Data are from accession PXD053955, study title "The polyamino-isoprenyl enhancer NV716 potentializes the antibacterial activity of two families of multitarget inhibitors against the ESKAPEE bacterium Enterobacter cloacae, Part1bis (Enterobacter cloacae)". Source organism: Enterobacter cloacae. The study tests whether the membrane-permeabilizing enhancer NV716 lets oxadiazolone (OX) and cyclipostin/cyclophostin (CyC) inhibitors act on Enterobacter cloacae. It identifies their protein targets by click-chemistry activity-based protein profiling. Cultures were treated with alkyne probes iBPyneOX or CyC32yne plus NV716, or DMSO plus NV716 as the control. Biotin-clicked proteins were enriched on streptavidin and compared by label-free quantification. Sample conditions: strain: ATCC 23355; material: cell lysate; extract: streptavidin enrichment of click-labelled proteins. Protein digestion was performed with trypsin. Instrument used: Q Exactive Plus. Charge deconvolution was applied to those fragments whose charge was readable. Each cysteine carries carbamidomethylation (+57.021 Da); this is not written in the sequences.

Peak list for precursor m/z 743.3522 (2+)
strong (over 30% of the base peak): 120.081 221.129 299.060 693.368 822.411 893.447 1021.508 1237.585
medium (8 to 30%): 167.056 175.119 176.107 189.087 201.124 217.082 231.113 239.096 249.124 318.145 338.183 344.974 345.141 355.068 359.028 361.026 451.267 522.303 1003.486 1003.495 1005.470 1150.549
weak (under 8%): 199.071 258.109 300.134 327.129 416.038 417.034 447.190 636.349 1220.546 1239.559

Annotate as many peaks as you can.
120.081,imm. F
175.119,y1
189.087,int. TS
199.071,int. SE-H2O
217.082,int. SE
221.129,a2
231.113,b2-H2O
249.124,b2
258.109,int. EQ
318.145,b3-H2O
327.129,int. SEQ-H2O
338.183,y2
345.141,int. SEQ
447.190,b4-H2O
451.267,y3
522.303,y4
636.349,y5
693.368,y6
822.411,y7
893.447,y8
1003.495,y9-H2O
1021.508,y9
1150.549,y10
1220.546,y11-NH3
1237.585,y11

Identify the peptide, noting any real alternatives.
FTSEQAEGNAIYR (prob. 99%)